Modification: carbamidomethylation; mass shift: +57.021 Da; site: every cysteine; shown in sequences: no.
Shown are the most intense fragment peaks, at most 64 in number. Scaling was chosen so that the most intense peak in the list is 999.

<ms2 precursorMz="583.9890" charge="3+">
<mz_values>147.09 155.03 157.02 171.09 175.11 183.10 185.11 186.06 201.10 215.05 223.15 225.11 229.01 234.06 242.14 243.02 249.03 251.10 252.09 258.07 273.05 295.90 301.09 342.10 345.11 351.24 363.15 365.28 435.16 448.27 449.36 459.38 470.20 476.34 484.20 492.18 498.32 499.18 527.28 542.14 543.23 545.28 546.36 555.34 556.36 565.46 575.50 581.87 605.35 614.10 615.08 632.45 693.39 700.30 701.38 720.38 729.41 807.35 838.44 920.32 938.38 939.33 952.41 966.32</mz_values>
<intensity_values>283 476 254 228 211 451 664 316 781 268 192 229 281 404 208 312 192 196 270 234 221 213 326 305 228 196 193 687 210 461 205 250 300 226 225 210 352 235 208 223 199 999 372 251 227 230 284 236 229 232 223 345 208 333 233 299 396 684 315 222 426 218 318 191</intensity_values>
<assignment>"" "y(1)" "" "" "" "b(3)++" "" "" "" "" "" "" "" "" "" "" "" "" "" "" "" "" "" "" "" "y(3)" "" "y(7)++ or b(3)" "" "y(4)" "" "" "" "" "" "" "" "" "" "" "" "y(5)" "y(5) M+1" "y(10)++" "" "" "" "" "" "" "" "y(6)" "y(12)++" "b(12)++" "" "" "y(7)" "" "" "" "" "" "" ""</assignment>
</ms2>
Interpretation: LNHYLEDK(+8.01)PSPPPVK(+8.01) (confident)
Modifications: a heavy SILAC label on K8 and a heavy SILAC label on K15 | Elemental formula: C68[13C]12H124N16[15N]4O23 | Calculated mass: 1748.9432 Da | Error: +1.1 ppm | Matched intensity: 26% | Species: Homo sapiens | Neutral mass: 1748.945 Da | Stretches of unproven order: L1-H3, Y4-L5, E6-K8, P13-V14

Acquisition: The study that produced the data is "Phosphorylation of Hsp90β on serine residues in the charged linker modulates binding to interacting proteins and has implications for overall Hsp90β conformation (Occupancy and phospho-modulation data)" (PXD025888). Derived from Homo sapiens. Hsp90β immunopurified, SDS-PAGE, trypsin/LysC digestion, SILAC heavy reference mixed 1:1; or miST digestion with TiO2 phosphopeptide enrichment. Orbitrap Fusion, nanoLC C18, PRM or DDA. The data come from Orbitrap Fusion. MS2 resolution: low (0.5 m/z tolerance).